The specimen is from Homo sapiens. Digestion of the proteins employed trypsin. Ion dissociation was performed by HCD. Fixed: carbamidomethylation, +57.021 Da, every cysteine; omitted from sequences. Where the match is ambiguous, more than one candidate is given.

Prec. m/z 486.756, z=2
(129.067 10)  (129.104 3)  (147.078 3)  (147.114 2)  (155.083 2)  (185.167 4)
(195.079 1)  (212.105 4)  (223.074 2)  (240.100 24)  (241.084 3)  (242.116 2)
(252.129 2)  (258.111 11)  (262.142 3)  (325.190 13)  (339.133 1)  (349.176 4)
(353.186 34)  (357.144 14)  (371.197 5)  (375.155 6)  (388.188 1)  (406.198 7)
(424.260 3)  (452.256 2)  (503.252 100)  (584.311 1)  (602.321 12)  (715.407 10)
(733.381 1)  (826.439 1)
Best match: EQLVPGSDK, 99%
Chemical formula: C41H69N11O16
Theoretical neutral mass: 971.4924 Da
Explained intensity: 83%
Backbone bonds with an ion: 7 of 8
Order not fixed by the main ion series: E1-Q2
Interpreted peaks: 129.104 y1-H2O; 147.114 y1; 155.083 int. PG; 240.100 b2-H2O; 241.084 b2-NH3; 242.116 int. PGS; 252.129 y5++; 258.111 b2; 262.142 y2; 349.176 y3; 353.186 b3-H2O; 357.144 int. PGSD; 371.197 b3; 388.188 y4-H2O; 406.198 y4; 452.256 b4-H2O; 503.252 y5; 584.311 y6-H2O; 602.321 y6; 715.407 y7; 826.439 y8-NH3